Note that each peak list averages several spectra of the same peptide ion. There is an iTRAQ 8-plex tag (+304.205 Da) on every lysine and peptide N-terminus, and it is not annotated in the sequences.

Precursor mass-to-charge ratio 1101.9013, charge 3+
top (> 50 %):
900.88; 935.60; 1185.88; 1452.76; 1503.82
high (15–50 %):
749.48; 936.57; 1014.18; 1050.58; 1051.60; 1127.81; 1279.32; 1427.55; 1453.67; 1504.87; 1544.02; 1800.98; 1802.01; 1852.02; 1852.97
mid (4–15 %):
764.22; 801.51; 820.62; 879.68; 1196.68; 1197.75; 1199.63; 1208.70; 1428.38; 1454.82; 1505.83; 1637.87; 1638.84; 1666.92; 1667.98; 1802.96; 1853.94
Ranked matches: {"GGRPEFIFEDGQYPEQVDWIGQK": 0.90}
PTMs: only the fixed ones; Formula: C137[13C]14H223N37[15N]2O44; Theoretical neutral mass: 3302.6822 Da; Protein match: Uncharacterized protein At5g02240 (At5g02240, Q94EG6); Position in protein: 92-114; Protein's organism: Arabidopsis thaliana; Residues whose order the peaks leave open: G1-E5, F6-F8, E9-D10, G11-Q12, P14-E15, Q16-V17, I20-Q22
Explained peaks:
- 749.48: y4+
- 801.51: b5+
- 900.88: b13++
- 935.60: y5+
- 936.57: y5+ isotope
- 1014.18: b15++
- 1050.58: y6+
- 1051.60: y6+ isotope
- 1127.81: b17++
- 1208.70: b8+
- 1427.55: b22++
- 1452.76: b10+
- 1453.67: b10+ isotope
- 1503.82: y10+
- 1504.87: y10+ isotope
- 1637.87: b12+
- 1638.84: b12+ isotope
- 1666.92: y11+
- 1667.98: y11+ isotope
- 1800.98: b13+
- 1802.01: b13+ isotope
- 1852.02: y13+
- 1852.97: y13+ isotope

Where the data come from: Organism of origin: Arabidopsis thaliana. Fragmentation by CID. Fragment m/z values are accurate only to about 0.5.